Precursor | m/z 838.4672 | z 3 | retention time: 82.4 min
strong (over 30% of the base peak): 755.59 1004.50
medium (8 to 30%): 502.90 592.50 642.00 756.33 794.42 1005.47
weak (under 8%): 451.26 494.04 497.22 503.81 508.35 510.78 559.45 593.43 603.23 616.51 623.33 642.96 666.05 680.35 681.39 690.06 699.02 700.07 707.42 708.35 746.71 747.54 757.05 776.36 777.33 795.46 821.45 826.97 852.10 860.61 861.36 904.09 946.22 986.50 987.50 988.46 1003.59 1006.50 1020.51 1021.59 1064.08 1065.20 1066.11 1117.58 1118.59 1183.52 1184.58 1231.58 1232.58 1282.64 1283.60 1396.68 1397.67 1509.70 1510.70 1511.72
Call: (tmtpro)-AFLASPEYVNLPINGN(deam)GK(tmtpro)
Probability correct: 0.98
Mods: a TMTpro tag on the N-terminus, deamidation on N16 and a TMTpro tag on K18; Chemical formula: C103[13C]14H183N23[15N]4O33; Error: -1.0 ppm; Intensity explained: 78%; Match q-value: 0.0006; Source protein: Glutathione S-transferase P (GSTP1, P09211); Location: 192-209; Taxon: Homo sapiens; Neutral mass: 2512.380 Da; Residues whose order the peaks leave open: A1-A4, S5-E7, P12-N14, G17-K18
Fragment assignments: y2 = 508.35, y4 = 680.35, y7 = 1004.50, y7(2+) = 502.90, y8 = 1117.58, y8(2+) = 559.45, y9 = 1231.58, y9(2+) = 616.51, b4 = 707.42, b7 = 1020.51, b8(2+) = 592.50, b9 = 1282.64, b9(2+) = 642.00, b10 = 1396.68, b10(2+) = 699.02, b11 = 1509.70, b11(2+) = 755.59, b15(2+) = 946.22, y7-H2O = 986.50, b10-H2O(2+) = 690.06, y5 or b5 = 794.42, y4+i = 681.39, b4+i = 708.35, y7+i = 1005.47, b7+i = 1021.59, y8+i = 1118.59, y9+i = 1232.58, b9+i = 1283.60, b10+i = 1397.67, b11+i = 1510.70

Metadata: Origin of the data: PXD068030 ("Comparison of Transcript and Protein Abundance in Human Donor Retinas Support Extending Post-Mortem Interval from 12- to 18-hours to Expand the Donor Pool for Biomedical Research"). Species: Homo sapiens. Experimental condition: material: retina (macular punch inferior to fovea); mixed in multiplex: post-mortem interval 12 h and 18 h, 7 donors; fraction: high pH fraction 31% acetonitrile. Digestion was done with trypsin. The mass spectrometer used was Orbitrap Eclipse, with CID as the fragmentation method. Expect fragment mass errors of up to 0.5 m/z.